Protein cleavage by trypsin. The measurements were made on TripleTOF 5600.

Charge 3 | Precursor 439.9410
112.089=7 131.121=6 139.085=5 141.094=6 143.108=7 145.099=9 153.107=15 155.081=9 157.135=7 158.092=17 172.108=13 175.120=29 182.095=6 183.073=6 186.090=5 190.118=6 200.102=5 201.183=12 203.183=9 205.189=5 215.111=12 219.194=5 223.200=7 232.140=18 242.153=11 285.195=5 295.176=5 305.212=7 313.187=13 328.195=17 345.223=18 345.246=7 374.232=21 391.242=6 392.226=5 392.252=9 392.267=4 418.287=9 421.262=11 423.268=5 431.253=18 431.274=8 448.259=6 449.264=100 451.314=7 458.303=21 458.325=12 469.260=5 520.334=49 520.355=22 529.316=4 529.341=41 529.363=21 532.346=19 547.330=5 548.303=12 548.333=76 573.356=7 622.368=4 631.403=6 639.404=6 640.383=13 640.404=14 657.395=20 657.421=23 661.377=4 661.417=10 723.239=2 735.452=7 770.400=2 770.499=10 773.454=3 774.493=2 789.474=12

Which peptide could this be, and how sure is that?
[iTRAQ8plex]-SGVLQALLGR
Estimated confidence: 0.99
Could also be: none close

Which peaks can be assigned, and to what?
| m/z | ion |
|---|---|
| 158.09 | y1-17 |
| 172.11 | int. QA-28 |
| 175.12 | y1 |
| 200.10 | int. QA |
| 215.11 | y2-17 |
| 232.14 | y2 |
| 305.21 | tag ion |
| 313.19 | int. LQA |
| 328.20 | y3-17 |
| 345.22 | y3 |
| 392.25 | b1 |
| 431.25 | b2-18 |
| 449.26 | b2 |
| 458.30 | y4 |
| 520.33 | a3 |
| 529.34 | y5 |
| 548.33 | b3 |
| 640.38 | y6-17 |
| 657.40 | y6 |
| 661.42 | b4 |
| 770.50 | y7 |
| 789.47 | b5 |

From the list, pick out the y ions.
y1, y2, y3, y4, y5, y6 and y7.

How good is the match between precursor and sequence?
From the calculated m/z, 439.9434, an error of -5.4 ppm follows.

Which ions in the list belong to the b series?
b1, b2, b3, b4 and b5.